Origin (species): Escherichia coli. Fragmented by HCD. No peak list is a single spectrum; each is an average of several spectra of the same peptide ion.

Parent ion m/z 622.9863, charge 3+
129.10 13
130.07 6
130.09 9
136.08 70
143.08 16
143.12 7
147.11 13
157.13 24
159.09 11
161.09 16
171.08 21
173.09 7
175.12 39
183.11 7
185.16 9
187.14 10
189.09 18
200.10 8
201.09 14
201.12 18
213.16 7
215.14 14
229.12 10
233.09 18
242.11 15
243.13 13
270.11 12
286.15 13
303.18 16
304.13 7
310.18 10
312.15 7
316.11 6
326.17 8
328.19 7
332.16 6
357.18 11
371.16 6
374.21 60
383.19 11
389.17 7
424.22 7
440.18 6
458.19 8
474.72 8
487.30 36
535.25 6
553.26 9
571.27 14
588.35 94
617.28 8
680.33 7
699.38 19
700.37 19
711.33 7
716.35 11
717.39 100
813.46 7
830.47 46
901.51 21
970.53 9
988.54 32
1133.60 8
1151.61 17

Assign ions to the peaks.
y6 = 717.39, y5 = 588.35, imm(Y) = 136.08, y3 = 374.21, y7 = 830.47, y1 = 175.12, y4 = 487.30, y9 = 988.54, b2-H2O = 171.08, y8 = 901.51, y6-H2O = 699.38, int. S[Formyl]I-CO = 201.12, b2 = 189.09, y10 = 1151.61, a2 = 161.09, y2 = 303.18, b3-H2O = 242.11, int. AE = 201.09, int. TL = 215.14, int. LE = 243.13, b7 = 716.35, int. S[Formyl]IV-H2O = 310.18, int. TL-CO = 187.14, int. S[Formyl]I = 229.12, y9-H2O = 970.53, int. IV-CO = 185.16, y10-H2O = 1133.60, b6 = 617.28, int. AQ = 200.10, int. TA = 173.09, int. IV = 213.16, b4 = 389.17, int. S[Formyl]IV = 328.19, int. AES[Formyl] = 316.11, b4-H2O = 371.16

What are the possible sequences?
STAES[Formyl]IVYSALETLAQR (confident)

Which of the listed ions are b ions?
b2, b4, b6 and b7.

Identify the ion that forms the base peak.
The ion y6 accounts for m/z 717.39: the last 6 residues (ETLAQR), charge 1+.

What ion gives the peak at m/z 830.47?
The annotation at m/z 830.47 is y7, which stands for the last 7 residues (LETLAQR), charge 1+.

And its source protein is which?
Small ribosomal subunit protein uS7 (rpsG, P02359), residues 37 to 53.